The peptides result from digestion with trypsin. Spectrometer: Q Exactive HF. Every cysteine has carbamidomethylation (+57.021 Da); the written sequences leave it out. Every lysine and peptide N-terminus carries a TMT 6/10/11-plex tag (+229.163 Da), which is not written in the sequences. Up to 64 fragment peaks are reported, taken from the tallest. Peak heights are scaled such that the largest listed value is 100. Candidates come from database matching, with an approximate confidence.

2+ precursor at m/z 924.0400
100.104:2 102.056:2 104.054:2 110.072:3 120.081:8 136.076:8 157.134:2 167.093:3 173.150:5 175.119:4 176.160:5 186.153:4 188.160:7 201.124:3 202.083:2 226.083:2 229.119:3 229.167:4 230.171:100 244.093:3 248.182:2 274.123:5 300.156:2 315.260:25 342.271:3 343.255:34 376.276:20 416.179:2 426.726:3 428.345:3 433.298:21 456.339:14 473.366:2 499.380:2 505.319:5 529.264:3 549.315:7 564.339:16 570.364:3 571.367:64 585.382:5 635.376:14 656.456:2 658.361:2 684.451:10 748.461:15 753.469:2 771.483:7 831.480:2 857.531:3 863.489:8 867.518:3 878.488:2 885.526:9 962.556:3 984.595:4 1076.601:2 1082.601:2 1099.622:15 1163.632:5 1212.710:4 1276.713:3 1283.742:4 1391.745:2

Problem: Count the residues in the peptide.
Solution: 13 amino acid residues.

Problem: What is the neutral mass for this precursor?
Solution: 1846.065 Da, where the mass equals 2 times (m/z − 1.00728).

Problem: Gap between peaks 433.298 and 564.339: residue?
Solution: The separation is 131.041, consistent with methionine (M) at residue mass 131.040.

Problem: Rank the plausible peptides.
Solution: ILDISNVDLAMGK (secure, 99%)

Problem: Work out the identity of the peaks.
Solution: 230.171: tag ion | 571.367: b3 | 343.255: b1 | 315.260: a1 | 433.298: y2 | 376.276: y1 | 564.339: y3 | 748.461: y5 | 1099.622: b8 | 635.376: y4 | 456.339: b2 | 684.451: b4 | 885.526: b6 | 863.489: y6 | 771.483: b5 | 1163.632: y9 | 984.595: b7 | 1212.710: b9 | 1283.742: b10 | 428.345: a2 | 962.556: y7 | 1276.713: y10 | 229.119: int LD | 857.531: a6 | 867.518: b6-18 | 201.124: int IS | 202.083: int SN | 753.469: b5-18 | 1076.601: y8 | 104.054: imm M | 416.179: int SNVD | 656.456: a4 | 300.156: int DLA | 1391.745: y11 | 1082.601: b8-17

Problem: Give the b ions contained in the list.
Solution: b1, b2, b3, b4, b5, b6, b7, b8, b9 and b10.